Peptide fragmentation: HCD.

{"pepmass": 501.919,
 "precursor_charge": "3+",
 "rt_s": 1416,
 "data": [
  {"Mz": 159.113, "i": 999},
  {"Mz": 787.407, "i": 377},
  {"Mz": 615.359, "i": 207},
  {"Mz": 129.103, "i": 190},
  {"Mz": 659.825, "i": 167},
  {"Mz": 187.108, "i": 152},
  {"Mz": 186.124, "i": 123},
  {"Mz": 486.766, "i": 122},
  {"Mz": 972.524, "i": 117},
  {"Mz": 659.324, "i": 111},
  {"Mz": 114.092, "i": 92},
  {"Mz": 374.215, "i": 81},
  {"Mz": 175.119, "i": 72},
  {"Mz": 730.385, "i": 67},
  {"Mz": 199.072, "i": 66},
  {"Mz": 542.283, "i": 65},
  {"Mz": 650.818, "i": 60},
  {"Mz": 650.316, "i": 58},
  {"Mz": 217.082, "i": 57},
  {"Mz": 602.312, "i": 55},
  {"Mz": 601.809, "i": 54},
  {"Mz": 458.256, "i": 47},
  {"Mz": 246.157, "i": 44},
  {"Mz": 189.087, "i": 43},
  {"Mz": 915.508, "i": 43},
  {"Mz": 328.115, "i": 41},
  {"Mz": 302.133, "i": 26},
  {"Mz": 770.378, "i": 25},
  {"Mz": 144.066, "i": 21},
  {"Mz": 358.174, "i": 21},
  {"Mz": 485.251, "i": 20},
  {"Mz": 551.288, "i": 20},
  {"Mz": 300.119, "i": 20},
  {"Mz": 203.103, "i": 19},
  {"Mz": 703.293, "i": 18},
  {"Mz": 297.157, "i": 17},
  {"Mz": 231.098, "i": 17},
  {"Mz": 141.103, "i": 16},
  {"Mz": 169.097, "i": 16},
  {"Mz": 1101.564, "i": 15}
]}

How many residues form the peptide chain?
Number of residues: 14.

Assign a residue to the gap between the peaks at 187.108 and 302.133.
With a residue mass of 115.027, aspartate (D) matches the gap of 115.025.

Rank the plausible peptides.
SVDTEGKGDIQQAR - 99%

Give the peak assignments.
y1 at 175.119, y2 at 246.157, y3 at 374.215, y5 at 615.359, y6 at 730.385, y7 at 787.407, y8 at 915.508, y8++ at 458.256, y9 at 972.524, y9++ at 486.766, y10 at 1101.564, y10++ at 551.288, y11++ at 601.809, y12++ at 659.324, b2 at 187.108, b3 at 302.133, y4-NH3 at 485.251, y7-NH3 at 770.378, y10-H2O++ at 542.283, y12-H2O++ at 650.316, y12-NH3++ at 650.818, b2-H2O at 169.097, a2 at 159.113, int. GK at 186.124, int. DT-CO at 189.087, int. DT-H2O at 199.072, int. TE-CO at 203.103, int. DT at 217.082, int. TE at 231.098, int. GKGD at 358.174, y11++ iso1 at 602.312, y12++ iso1 at 659.825

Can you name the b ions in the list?
b2 and b3.

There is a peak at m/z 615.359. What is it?
m/z: 615.359 | Ion: y5 | Description: the last 5 residues (IQQAR), charge 1+

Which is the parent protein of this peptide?
BAG family molecular chaperone regulator 5 (BAG5, Q9UL15), residues 55 to 68.